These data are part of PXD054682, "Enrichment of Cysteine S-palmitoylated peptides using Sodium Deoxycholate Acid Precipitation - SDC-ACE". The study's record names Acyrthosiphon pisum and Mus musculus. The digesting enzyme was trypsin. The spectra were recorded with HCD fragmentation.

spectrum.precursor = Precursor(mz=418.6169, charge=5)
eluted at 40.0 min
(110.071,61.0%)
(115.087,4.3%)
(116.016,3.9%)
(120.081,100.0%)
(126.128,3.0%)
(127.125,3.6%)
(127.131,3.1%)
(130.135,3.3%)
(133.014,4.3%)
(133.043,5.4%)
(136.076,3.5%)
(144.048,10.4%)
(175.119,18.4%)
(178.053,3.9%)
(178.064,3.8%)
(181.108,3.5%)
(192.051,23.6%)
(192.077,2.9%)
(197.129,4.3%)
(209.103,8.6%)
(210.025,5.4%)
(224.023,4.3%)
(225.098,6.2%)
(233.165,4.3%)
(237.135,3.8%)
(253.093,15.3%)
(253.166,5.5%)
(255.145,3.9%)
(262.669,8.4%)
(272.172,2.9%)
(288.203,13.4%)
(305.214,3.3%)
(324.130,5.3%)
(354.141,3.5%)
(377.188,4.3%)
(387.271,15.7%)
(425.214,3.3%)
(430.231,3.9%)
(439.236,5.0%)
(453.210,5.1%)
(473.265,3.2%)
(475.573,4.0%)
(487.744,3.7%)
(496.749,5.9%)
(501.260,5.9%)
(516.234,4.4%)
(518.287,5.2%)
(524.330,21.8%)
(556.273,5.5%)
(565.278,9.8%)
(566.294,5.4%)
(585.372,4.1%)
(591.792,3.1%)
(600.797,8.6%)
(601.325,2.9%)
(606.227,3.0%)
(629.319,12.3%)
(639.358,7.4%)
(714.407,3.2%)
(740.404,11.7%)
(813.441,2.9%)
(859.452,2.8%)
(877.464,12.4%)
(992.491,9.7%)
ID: FLRAC[+57.0215]QIAHDHTDHVIR [0.99]
Modifications: carbamidomethylation on C5
Formula: C90H141N31O25S
Monoisotopic mass: 2088.0436 Da
Explained intensity: 73%
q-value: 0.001
Protein's organism: Mus musculus
Order not fixed by the main ion series: F1-I7
Marked peaks:
m/z 120.081: imm(F)
m/z 110.071: imm(H)
m/z 524.330: y4+
m/z 175.119: y1+
m/z 387.271: y3+
m/z 253.093: internal HD
m/z 288.203: y2+
m/z 877.464: y7+
m/z 740.404: y6+
m/z 565.278: y9++
m/z 992.491: y8+
m/z 209.103: internal AH
m/z 600.797: y10++
m/z 262.669: y4++
m/z 639.358: y5+
m/z 225.098: internal HD-CO
m/z 501.260: internal LRAC[+57.0215]
m/z 496.749: y8++
m/z 556.273: y9-H2O++
m/z 133.043: imm(C(cam))
m/z 324.130: internal AHD
m/z 453.210: internal TDHV
m/z 439.236: y7++
m/z 516.234: internal RAC[+57.0215]Q
m/z 377.188: y9+++
m/z 233.165: a2+
m/z 430.231: y7-H2O++
m/z 237.135: internal HV
m/z 487.744: y8-H2O++
m/z 354.141: internal DHT
m/z 181.108: internal AH-CO
m/z 591.792: y10-H2O++
m/z 859.452: y7-H2O+